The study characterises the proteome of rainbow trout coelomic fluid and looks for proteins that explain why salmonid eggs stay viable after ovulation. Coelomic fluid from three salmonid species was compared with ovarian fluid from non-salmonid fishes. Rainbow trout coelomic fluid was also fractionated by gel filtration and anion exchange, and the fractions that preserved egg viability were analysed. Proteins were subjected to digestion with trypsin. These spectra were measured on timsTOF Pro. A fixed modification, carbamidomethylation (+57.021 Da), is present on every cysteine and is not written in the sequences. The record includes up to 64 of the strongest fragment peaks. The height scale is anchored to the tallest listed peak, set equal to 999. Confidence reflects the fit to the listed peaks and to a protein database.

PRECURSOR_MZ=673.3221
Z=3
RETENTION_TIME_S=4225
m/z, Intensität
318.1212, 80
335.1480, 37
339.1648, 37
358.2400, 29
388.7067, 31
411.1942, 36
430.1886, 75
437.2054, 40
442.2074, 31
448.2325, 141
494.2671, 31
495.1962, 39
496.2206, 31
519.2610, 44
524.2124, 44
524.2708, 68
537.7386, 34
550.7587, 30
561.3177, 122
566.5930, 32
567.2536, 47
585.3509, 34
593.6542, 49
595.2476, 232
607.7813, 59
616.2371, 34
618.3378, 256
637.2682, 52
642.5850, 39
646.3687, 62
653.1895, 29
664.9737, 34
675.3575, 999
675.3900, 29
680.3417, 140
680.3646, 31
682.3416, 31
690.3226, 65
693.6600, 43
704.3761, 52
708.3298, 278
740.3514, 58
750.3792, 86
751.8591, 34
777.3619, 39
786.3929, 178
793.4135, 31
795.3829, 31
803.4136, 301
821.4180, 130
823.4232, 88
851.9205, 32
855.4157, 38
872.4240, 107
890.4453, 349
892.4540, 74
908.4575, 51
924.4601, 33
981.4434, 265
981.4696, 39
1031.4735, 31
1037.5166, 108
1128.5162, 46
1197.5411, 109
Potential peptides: {"ADDGVHLICFSQGGLICR": "very high"}
Modified residues: only the fixed ones | Calculated monoisotopic mass: 2016.9510 Da | Share of listed intensity explained: 66% | Neutral mass: 2016.944 Da
Assigned peaks:
y2-NH3	318.1212
y2	335.1480
y3	448.2325
y9(2+)	519.2610
y4	561.3177
a6	567.2536
b6	595.2476
y5	618.3378
y6	675.3575
b7-H2O	690.3226
b7	708.3298
b15-NH3(2+)	777.3619
y7-NH3	786.3929
a8	793.4135
y7	803.4136
b8	821.4180
y8	890.4453
b9	981.4434
y9	1037.5166
b10	1128.5162
y10	1197.5411